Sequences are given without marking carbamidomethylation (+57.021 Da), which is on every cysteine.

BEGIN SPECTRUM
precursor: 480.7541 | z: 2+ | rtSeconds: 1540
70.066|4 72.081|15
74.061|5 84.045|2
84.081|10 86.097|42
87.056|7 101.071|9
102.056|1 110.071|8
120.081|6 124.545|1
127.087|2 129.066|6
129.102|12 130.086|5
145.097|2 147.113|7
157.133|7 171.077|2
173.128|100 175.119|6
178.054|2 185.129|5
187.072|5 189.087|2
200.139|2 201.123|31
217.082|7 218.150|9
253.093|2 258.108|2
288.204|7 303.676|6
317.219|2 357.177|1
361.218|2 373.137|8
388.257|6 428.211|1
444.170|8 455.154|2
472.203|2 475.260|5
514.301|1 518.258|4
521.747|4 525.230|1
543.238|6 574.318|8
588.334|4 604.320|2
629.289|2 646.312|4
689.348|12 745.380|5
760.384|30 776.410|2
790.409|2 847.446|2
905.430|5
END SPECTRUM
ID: SLADADAVAK (prob. 0.99)
Calculated mass: 959.4924 Da
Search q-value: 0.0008
Observed mass: 959.494 Da
Marked peaks: 173.128 -> a(2) | 86.097 -> imm. L/I | 201.123 -> b(2) | 760.384 -> y(8) | 72.081 -> imm. V | 129.102 -> y(1)-H2O | 689.348 -> y(7) | 84.081 -> imm. K-NH3 | 218.150 -> y(2) | 574.318 -> y(6) | 373.137 -> internal ADAD | 157.133 -> internal LA-CO | 147.113 -> y(1) | 388.257 -> y(4) | 130.086 -> y(1)-NH3 | 187.072 -> internal AD | 185.129 -> internal LA | 317.219 -> y(3) | 258.108 -> internal ADA | 200.139 -> y(2)-H2O | 357.177 -> internal ADAV
Apparently also in the isolation window: GATAVHDSDLNSVR [z=3] - 129.066 -> b(2) | 175.119 -> y(1) | 361.218 -> y(3) | 475.260 -> y(4) | 790.409 -> y(7) | 905.430 -> y(8)

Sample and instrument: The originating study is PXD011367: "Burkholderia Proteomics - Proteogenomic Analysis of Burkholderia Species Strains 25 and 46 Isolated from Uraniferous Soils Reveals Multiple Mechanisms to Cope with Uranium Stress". Derived from Burkholderia sp. H5.7(2011). Recorded for this sample: strain: SRS-46; genome: SAMN08567954; material: cells; treatment: untreated (no uranium); dose: 0 µM uranium; time: 1 day; medium: 4 M medium with 0.04% yeast extract. Enzyme: trypsin. What were the spectra measured on? Q Exactive.